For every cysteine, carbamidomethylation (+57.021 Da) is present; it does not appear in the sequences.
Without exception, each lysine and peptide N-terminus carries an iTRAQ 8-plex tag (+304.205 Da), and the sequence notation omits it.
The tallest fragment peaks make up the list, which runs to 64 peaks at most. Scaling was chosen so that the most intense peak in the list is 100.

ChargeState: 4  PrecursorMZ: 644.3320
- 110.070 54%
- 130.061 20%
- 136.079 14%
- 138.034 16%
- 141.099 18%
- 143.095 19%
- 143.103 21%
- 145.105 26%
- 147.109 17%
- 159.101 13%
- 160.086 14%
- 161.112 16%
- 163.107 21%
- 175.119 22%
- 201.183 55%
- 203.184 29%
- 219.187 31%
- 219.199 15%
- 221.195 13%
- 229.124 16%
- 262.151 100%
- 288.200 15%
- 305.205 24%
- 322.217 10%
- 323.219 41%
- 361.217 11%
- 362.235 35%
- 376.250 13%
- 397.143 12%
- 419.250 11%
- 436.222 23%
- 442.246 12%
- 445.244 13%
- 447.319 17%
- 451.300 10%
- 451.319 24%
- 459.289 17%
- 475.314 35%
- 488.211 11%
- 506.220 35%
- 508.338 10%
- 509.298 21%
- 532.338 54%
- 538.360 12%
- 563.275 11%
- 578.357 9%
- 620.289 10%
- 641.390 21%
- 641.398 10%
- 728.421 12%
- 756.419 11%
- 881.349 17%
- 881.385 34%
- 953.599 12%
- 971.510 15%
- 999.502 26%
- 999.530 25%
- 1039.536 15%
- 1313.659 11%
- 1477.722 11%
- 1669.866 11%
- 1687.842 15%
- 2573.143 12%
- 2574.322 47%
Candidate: GIGHSDQVYKPYDEN[Deamidated]SR
Estimated probability: 99%
PTMs: deamidation on N15 | Molecular formula: C98[13C]14H172N30[15N]2O37 | Monoisotopic mass: 2573.2972 Da | Mass error: +0.7 ppm | Cleavages seen: 10 of 16 | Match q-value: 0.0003
Marked peaks: y1 (175.119); y2 (262.151); y4 (506.220); y7 (881.349); y8 (1313.659); b1 (362.235); b2 (475.314); b3 (532.338); b5 (756.419); b7 (999.530); y4-H2O (488.211); a2 (447.319); internal GHSD (397.143); imm(H) (110.070); imm(Y) (136.079)

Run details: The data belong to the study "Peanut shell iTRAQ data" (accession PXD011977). The sample material stems from Arachis hypogaea. Sample conditions: run type: fraction series; material: shell; extract: high-pH reversed-phase peptide fraction; itraq channels: mixed treatment conditions. Digestion of the proteins employed trypsin. The measurements were made on TripleTOF 5600.